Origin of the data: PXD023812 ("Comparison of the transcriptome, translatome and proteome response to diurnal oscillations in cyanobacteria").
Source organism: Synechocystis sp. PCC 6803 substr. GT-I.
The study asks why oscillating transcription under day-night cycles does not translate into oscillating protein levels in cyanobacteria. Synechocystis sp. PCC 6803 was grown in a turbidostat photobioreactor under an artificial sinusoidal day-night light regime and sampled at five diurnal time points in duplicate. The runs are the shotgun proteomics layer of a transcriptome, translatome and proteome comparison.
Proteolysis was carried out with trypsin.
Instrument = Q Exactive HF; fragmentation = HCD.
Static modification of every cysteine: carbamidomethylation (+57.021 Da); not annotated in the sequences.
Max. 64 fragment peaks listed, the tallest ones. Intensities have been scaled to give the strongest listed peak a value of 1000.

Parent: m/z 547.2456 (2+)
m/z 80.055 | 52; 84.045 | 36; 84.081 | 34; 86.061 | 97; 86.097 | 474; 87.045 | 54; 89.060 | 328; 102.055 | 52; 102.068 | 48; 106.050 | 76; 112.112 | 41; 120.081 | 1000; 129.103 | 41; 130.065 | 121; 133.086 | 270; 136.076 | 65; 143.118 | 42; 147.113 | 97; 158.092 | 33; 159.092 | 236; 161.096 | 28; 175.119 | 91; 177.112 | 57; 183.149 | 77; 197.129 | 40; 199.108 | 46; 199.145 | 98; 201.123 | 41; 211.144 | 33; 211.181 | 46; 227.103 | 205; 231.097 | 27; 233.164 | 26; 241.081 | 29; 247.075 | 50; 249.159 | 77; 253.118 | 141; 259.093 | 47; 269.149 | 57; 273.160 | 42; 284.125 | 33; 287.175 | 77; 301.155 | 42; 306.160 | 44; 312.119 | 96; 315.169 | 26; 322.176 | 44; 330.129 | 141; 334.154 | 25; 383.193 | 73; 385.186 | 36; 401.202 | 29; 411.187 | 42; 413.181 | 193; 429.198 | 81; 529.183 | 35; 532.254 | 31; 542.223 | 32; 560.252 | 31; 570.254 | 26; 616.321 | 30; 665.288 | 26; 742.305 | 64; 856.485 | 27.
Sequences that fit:
  EEAVPEWFS [0.99]
PTMs: none; Elemental formula: C51H68N10O17; Calculated mass: 1092.4764 Da; Intensity explained: 40%; Backbone bonds with an ion: 5 of 8; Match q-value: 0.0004; Protein match: Sll0185 protein (sll0185, Q55770); Position in protein: 411-419; Order not shown by the fragments: P5-W7
Fragment assignments:
m/z 84.045: immonium E-H2O
m/z 102.055: a1
m/z 106.050: y1
m/z 120.081: immonium F
m/z 159.092: immonium W
m/z 231.097: a2
m/z 241.081: b2-H2O
m/z 253.118: y2
m/z 259.093: b2
m/z 312.119: b3-H2O
m/z 330.129: b3
m/z 401.202: a4
m/z 411.187: b4-H2O
m/z 413.181: PEW internal
m/z 429.198: b4
m/z 560.252: PEWF internal
m/z 665.288: y5